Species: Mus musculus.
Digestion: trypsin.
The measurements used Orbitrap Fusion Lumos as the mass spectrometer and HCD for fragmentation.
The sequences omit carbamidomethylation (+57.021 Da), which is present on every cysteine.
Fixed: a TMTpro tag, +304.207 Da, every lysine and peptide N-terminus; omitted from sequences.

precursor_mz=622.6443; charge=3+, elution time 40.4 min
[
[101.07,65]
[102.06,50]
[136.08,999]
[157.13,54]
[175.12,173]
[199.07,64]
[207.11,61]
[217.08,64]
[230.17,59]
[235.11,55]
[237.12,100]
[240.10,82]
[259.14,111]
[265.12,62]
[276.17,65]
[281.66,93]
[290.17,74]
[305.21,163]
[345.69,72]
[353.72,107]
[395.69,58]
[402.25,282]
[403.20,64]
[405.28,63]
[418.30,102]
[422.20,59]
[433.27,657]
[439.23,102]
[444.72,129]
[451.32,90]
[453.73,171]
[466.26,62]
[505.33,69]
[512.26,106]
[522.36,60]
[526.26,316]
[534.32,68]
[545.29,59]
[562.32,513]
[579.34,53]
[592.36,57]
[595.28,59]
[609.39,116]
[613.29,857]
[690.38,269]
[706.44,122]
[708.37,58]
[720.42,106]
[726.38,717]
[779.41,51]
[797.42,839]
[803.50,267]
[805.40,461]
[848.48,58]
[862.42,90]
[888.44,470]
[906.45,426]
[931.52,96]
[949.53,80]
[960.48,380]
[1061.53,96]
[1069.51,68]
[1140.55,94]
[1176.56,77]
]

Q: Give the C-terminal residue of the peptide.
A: R, arginine.

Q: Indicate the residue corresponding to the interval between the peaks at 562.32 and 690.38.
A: Here the gap is 128.06, a match for glutamine (Q) with its residue mass of 128.06.

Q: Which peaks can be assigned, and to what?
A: 175.12 (y(1)); 276.17 (y(2)); 439.23 (y(3)); 526.26 (y(4)); 613.29 (y(5)); 726.38 (y(6)); 797.42 (y(7)); 960.48 (y(8)); 1061.53 (y(9)); 1176.56 (y(10)); 433.27 (b(1)); 562.32 (b(2)); 690.38 (b(3)); 805.40 (b(4)); 906.45 (b(5)); 1069.51 (b(6)); 1140.55 (b(7)); 259.14 (y(2)-17); 422.20 (y(3)-17); 595.28 (y(5)-18); 708.37 (y(6)-18); 779.41 (y(7)-18); 545.29 (b(2)-17); 888.44 (b(5)-18); 405.28 (a(1)); 534.32 (a(2)); 199.07 (DT-18 internal); 207.11 (YA-28 internal); 217.08 (DT internal); 235.11 (YA internal); 237.12 (TY-28 internal); 265.12 (TY internal); 101.07 (imm(Q)); 102.06 (imm(E)); 136.08 (imm(Y)); 305.21 (tag ion)

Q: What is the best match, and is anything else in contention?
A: QEQDTYALSSYTR (confidence 99%)